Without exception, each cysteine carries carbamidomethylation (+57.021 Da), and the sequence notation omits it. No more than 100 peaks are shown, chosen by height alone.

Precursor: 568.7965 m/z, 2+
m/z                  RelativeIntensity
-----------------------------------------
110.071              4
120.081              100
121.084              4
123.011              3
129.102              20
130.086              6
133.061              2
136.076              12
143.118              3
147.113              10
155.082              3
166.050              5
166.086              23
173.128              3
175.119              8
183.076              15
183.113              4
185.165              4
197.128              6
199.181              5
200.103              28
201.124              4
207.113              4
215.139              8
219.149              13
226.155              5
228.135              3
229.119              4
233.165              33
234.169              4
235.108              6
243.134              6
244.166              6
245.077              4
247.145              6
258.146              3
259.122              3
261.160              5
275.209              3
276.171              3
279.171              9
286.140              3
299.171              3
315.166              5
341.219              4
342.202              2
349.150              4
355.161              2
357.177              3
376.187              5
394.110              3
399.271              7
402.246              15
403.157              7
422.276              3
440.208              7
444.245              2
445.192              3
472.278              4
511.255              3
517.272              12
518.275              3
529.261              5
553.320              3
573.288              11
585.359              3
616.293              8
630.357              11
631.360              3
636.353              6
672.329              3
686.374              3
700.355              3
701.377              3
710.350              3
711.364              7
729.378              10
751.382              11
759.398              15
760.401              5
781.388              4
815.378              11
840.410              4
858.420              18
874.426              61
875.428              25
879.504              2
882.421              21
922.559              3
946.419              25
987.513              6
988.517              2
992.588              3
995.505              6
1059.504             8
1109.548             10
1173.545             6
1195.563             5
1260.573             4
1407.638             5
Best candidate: DGIKDSIELF (confidence 85%)
Modified residues: none; Error: +2.1 ppm; Explained intensity: 24%; Backbone bonds with an ion: 6 of 9; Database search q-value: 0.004; Measured neutral mass: 1135.578 Da
Assignments:
imm(F) 120.08
imm(F) isotope 121.08
y1 166.09
a3 258.15
y2-H2O 261.16
y2 279.17
b3 286.14
internal IKDS 444.25
internal DSIE 445.19
b5-H2O 511.26
b5 529.26
b6 616.29
b7-H2O 711.36
b7 729.38
b8-H2O 840.41
b8 858.42

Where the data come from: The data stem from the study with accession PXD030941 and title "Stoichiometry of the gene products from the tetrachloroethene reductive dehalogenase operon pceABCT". enzyme=trypsin. Mass spectrometer used: Orbitrap Exploris 480.